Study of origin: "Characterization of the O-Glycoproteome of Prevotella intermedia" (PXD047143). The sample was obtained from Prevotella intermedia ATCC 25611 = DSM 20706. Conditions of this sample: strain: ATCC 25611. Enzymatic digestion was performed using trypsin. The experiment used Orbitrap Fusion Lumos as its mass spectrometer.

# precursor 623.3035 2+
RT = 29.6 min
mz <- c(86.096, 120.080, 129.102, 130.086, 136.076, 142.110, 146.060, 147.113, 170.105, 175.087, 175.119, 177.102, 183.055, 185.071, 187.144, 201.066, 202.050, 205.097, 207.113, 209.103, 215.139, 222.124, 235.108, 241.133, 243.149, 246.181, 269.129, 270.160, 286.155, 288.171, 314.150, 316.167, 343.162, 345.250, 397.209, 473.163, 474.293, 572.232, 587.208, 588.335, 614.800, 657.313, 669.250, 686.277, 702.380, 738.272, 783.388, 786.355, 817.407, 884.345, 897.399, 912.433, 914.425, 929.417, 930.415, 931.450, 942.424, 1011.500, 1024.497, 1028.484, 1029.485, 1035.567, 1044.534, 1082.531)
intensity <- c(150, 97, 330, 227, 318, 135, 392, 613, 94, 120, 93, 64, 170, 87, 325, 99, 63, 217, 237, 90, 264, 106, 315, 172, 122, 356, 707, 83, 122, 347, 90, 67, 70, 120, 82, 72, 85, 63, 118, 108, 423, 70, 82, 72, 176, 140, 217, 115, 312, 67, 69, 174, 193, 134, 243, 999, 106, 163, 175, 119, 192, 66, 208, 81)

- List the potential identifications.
  YAVEDGTLYSK, very strong, 99%

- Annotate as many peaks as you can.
  86.096 imm. L/I | 129.102 y1-H2O | 130.086 y1-NH3 | 136.076 imm. Y | 147.113 y1 | 207.113 a2 | 235.108 b2 | 316.167 b3-H2O | 397.209 y3 | 783.388 y7 | 912.433 y8 | 1011.500 y9 | 1082.531 y10

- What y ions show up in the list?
  y1, y3, y7, y8, y9 and y10.

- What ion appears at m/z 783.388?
  The peak at m/z 783.388 belongs to y7, i.e. the last 7 residues (DGTLYSK), charge 1+.

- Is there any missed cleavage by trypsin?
  No.